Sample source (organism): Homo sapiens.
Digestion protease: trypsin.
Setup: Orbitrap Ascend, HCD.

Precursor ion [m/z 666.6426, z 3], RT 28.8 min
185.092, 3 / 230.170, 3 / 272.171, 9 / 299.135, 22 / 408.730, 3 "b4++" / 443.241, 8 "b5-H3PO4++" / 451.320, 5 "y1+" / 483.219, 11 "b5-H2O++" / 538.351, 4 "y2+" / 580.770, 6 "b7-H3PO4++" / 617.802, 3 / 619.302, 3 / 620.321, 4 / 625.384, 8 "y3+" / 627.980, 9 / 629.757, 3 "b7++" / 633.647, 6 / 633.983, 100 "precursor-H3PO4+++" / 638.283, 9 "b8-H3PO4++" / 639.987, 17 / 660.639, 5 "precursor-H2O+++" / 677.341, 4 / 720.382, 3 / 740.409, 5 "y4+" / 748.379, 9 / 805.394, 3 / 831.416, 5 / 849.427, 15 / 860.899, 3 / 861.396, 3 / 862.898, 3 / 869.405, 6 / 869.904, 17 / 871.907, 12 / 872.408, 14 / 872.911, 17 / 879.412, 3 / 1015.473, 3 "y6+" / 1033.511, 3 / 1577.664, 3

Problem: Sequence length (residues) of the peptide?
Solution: Number of residues: 11.

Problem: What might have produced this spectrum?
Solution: (tmtpro)-ERPES(ph)C(cam)DDSSK(tmtpro)
P(correct): 99%

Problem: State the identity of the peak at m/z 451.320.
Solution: The peak at m/z 451.320 belongs to y1+, i.e. the last residue (K), charge 1+.

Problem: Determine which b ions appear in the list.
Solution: b4 and b7.